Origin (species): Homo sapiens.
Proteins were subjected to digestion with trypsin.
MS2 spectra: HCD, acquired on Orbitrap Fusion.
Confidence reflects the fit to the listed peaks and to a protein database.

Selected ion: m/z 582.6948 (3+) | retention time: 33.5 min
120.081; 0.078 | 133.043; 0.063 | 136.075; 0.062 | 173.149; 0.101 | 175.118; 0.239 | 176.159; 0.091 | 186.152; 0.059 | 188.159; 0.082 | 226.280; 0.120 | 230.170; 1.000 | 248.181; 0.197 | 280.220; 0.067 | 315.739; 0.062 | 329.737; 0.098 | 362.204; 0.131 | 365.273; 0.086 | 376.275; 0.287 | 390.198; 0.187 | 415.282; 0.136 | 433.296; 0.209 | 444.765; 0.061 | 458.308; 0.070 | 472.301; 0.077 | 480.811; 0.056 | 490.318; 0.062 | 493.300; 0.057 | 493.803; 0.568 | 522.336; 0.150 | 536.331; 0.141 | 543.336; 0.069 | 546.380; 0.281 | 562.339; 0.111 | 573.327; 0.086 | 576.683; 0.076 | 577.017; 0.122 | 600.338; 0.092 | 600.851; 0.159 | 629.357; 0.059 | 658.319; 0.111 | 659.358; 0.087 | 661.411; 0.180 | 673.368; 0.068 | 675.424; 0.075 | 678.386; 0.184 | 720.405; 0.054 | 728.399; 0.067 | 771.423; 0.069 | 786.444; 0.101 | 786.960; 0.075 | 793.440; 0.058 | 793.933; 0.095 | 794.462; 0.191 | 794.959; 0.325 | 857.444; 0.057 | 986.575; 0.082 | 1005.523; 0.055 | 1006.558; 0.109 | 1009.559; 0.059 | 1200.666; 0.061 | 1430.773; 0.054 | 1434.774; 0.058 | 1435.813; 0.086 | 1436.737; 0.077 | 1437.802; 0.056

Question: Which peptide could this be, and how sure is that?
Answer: [TMT6plex]-K[TMT6plex]LENQLEGK[TMT6plex]
Certainty: 99%

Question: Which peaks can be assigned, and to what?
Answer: [(376.275, "y1"), (433.296, "y2"), (562.339, "y3"), (675.424, "y4"), (415.282, "b3^2+"), (472.301, "b4^2+"), (536.331, "b5^2+"), (577.017, "p-17^3+"), (230.170, "tag ion")]

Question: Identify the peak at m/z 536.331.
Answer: m/z 536.331 is assigned as b5^2+, that is, the first 5 residues (KLENQ), charge 2+.